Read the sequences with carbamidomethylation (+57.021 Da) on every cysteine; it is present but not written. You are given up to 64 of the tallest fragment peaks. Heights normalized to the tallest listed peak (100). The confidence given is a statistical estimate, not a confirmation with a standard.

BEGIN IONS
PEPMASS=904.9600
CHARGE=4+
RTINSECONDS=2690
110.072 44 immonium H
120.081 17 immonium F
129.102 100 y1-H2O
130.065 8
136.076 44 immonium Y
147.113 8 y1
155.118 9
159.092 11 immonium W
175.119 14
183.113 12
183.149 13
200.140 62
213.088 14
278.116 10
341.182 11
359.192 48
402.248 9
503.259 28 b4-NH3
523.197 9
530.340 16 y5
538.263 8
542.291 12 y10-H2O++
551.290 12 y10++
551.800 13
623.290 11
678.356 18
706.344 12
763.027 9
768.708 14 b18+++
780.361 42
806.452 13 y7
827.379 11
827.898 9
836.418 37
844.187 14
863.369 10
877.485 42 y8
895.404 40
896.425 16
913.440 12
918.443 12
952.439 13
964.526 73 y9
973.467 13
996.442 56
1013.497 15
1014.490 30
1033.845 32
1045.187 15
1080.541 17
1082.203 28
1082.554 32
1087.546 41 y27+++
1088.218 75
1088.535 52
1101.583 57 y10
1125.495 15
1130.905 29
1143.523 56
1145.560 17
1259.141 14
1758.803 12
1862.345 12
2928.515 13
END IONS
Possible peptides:
* N(deam)IKYNLDFWRKNVHMNDNVLHSAFEVGARK, probability 0.25
* NIKYNLDFWRKN(deam)VHMNDNVLHSAFEVGARK, probability 0.20
* NIKYNLDFWRKNVHMNDN(deam)VLHSAFEVGARK, probability 0.15
* NIKYN(deam)LDFWRKNVHMNDNVLHSAFEVGARK, probability 0.15
* anything else, probability 0.25

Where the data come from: The sample material stems from Homo sapiens. Digestion was done with trypsin. Note that fragmentation was by HCD.